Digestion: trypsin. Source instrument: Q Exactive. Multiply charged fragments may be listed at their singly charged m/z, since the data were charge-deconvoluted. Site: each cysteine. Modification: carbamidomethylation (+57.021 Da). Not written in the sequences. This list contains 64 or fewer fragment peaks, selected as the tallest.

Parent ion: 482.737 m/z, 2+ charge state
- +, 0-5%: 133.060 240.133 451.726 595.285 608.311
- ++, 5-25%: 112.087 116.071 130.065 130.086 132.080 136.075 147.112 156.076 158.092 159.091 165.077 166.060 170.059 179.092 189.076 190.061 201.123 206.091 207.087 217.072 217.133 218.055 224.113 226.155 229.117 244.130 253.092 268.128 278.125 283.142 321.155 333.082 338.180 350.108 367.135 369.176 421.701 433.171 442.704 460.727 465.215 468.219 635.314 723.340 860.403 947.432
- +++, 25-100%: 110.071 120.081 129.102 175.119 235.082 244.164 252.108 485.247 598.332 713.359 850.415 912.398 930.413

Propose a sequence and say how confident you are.
NHDLFYR
ID confidence: near certain, 99%

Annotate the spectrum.
110.07 (H immonium); 112.09 (R-NH3 immonium); 120.08 (F immonium); 136.08 (Y immonium); 158.09 (y(1)-NH3); 175.12 (y(1)); 201.12 (internal DL-CO); 224.11 (a(2)); 229.12 (internal DL); 235.08 (b(2)-NH3); 252.11 (b(2)); 253.09 (internal HD); 321.16 (y(2)-NH3); 338.18 (y(2)); 350.11 (b(3)-NH3); 367.14 (b(3)); 468.22 (y(3)-NH3); 485.25 (y(3)); 598.33 (y(4)); 713.36 (y(5)); 850.42 (y(6))

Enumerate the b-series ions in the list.
b2 and b3.

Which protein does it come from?
Beta-glucan synthesis-associated protein (DASC09_013280, A0AAV5QIN2, Saccharomycopsis crataegensis), residues 394 to 400.

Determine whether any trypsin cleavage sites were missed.
The peptide contains none.